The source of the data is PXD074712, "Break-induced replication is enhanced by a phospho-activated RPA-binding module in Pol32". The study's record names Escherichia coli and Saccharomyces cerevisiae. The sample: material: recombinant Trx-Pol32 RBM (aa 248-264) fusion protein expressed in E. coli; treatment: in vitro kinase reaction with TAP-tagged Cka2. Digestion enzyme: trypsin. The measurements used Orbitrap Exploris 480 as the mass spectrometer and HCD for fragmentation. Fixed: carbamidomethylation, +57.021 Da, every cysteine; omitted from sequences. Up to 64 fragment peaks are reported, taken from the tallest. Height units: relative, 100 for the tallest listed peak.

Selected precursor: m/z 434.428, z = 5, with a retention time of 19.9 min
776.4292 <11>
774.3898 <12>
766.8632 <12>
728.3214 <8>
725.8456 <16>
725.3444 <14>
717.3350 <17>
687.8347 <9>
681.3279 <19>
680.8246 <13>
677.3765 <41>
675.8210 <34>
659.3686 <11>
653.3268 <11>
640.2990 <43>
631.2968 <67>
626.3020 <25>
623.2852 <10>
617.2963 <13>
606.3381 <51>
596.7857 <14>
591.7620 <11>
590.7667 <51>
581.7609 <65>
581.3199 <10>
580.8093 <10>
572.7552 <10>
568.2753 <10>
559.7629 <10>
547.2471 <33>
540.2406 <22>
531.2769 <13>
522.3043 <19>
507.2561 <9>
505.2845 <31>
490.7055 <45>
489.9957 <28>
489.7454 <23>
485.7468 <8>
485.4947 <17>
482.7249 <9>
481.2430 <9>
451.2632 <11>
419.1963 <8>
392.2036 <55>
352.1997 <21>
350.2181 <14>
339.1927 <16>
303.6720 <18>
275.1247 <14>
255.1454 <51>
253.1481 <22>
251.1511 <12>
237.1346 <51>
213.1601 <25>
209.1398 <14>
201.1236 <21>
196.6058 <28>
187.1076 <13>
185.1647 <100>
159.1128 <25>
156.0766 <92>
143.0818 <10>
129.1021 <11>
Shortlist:
#1 IVSTQHHHHDLSVATLHVH (confident, 99%)
Matched intensity: 45% | Bond coverage: 9 of 18 | Peptide ends: one end was not made by the enzyme | Order not fixed by the main ion series: I1-V2, S3-D10, S12-V13
Peaks accounted for:
156.0766 → y1
255.1454 → y2
392.2036 → y3
196.6058 → y3^2
505.2845 → y4
253.1481 → y4^2
606.3381 → y5
303.6720 → y5^2
677.3765 → y6
339.1927 → y6^2
213.1601 → b2
596.7857 → b10^2
653.3268 → b11^2
237.1346 → y2-H2O
659.3686 → y6-H2O
687.8347 → b12-H2O^2
185.1647 → a2
350.2181 → int. LHV
352.1997 → int. TLH
540.2406 → int. QHHH